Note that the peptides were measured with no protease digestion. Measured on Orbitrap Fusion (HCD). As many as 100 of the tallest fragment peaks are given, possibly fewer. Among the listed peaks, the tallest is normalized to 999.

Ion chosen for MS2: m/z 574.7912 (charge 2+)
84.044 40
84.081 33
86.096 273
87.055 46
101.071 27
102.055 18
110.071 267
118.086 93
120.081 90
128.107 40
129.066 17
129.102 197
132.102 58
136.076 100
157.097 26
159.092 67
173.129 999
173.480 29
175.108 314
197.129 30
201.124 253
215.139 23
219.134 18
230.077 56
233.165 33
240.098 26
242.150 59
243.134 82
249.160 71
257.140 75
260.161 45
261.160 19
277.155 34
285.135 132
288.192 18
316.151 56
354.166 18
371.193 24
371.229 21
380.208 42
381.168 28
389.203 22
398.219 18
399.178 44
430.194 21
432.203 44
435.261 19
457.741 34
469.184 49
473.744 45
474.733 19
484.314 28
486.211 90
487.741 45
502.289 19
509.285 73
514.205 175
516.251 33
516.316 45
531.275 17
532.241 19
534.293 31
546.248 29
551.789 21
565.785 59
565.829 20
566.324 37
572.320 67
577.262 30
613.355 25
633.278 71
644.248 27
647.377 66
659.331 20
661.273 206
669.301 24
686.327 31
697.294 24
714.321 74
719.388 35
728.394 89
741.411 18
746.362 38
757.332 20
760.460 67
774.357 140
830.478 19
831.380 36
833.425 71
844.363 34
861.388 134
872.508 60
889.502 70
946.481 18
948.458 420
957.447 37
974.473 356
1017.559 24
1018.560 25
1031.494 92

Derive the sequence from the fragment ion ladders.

At charge 2+, a precursor m/z of 574.7912 gives a neutral mass of 1147.568 Da.

y ladder (C-terminus first), start = water + proton (19.018):
y1 118.086: +99.068 = V
y2 175.108: +57.022 = G
y3 288.192: +113.084 = L/I
y4 435.261: +147.069 = F
y5 572.320: +137.059 = H
y6 719.388: +147.068 = F
y7 833.425: +114.037 = N
y8 948.458: +115.033 = D
Whole peptide (MH+) minus the last y ion: 200.12 = a gap that could be L/I + S, or T + V

We read the b series from the N-terminus, starting from a proton (1.007):
b2 201.124: +200.117 = a gap that could be L/I + S, or T + V
b3 316.151: +115.027 = D
b4 430.194: +114.043 = N
b5 577.262: +147.068 = F
b6 714.321: +137.059 = H
b7 861.388: +147.067 = F
b8 974.473: +113.085 = L/I
b9 1031.494: +57.021 = G
Delta mass, final b ion to full peptide (MH+ minus water): 99.07 = V

Putting the steps together: <gap 200.117>DNFHFLGV. This is not a full sequence. L stands for leucine or isoleucine, which have the same mass.

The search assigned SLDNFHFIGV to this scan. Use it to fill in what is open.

The gap of 200.117 is SL, calculated 200.116.
The whole peptide comes to 1147.566 Da, against 1147.568 measured.

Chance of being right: 99%
Fragment assignments: 118.086 [y1] | 175.108 [y2] | 288.192 [y3] | 435.261 [y4] | 572.320 [y5] | 719.388 [y6] | 833.425 [y7] | 948.458 [y8] | 474.733 [y8^2] | 531.275 [y9^2] | 201.124 [b2] | 316.151 [b3] | 430.194 [b4] | 577.262 [b5] | 714.321 [b6] | 861.388 [b7] | 974.473 [b8] | 487.741 [b8^2] | 1031.494 [b9] | 516.251 [b9^2] | 157.097 [y2-H2O] | 697.294 [b6-NH3] | 844.363 [b7-NH3] | 957.447 [b8-NH3] | 173.129 [a2] | 686.327 [a6] | 946.481 [a8] | 565.785 [p-H2O^2] | 230.077 [int DN] | 233.165 [int FI-CO] | 257.140 [int FH-CO] | 261.160 [int FI] | 285.135 [int FH] | 398.219 [int HFI] | 399.178 [int NFH] | 432.203 [int FHF] | 514.205 [int DNFH] | 546.248 [int NFHF] | 86.096 [imm(L/I)] | 87.055 [imm(N)] | 110.071 [imm(H)] | 120.081 [imm(F)]
Looks chimeric with: YLKEILEQL, charge 2, m/z 574.83; its peaks: 132.102 [y1] | 260.161 [y2] | 277.155 [b2] | 389.203 [y3] | 502.289 [y4] | 534.293 [b4] | 647.377 [b5] | 760.460 [b6] | 872.508 [y7] | 889.502 [b7] | 1017.559 [b8]